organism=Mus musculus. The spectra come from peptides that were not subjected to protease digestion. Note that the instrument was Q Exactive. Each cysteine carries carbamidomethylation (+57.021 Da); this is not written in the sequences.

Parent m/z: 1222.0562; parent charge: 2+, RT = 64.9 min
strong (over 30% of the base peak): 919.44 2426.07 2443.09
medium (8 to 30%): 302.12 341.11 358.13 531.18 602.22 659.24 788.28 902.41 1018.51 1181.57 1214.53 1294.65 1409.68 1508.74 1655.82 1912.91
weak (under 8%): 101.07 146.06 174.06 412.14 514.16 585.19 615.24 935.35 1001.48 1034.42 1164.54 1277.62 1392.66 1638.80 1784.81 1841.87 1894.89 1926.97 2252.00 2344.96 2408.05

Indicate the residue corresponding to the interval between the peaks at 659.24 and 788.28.
Delta = 129.04; match: glutamate (E) (residue mass 129.04).

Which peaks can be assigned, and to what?
y8 919.44 | y9 1018.51 | y10 1181.57 | y11 1294.65 | y12 1409.68 | y13 1508.74 | y14 1655.82 | y16 1841.87 | y17 1912.91 | b1 174.06 | b2 302.12 | b4 531.18 | b5 602.22 | b6 659.24 | b7 788.28 | b8 935.35 | b9 1034.42 | y8-NH3 902.41 | y9-NH3 1001.48 | y10-NH3 1164.54 | y11-NH3 1277.62 | y12-NH3 1392.66 | y14-NH3 1638.80 | y17-H2O 1894.89 | b4-NH3 514.16 | b5-NH3 585.19 | a1 146.06 | prec 2443.09 | internal QND 358.13

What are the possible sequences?
[+42.0106]-MQNDAGEFVDLYVPRKCSASN [near certain]

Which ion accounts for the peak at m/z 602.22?
The peak at m/z 602.22 belongs to b5, i.e. the first 5 residues (MQNDA), charge 1+.

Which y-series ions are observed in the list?
y8, y9, y10, y11, y12, y13, y14, y16 and y17.

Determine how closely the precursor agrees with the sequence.
theoretical_mz=1222.0545; error=+1.4 ppm.

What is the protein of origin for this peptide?
Small ribosomal subunit protein eS21 (Rps21, Q9CQR2), residues 1 to 21; number of other genes with the same peptide: 1.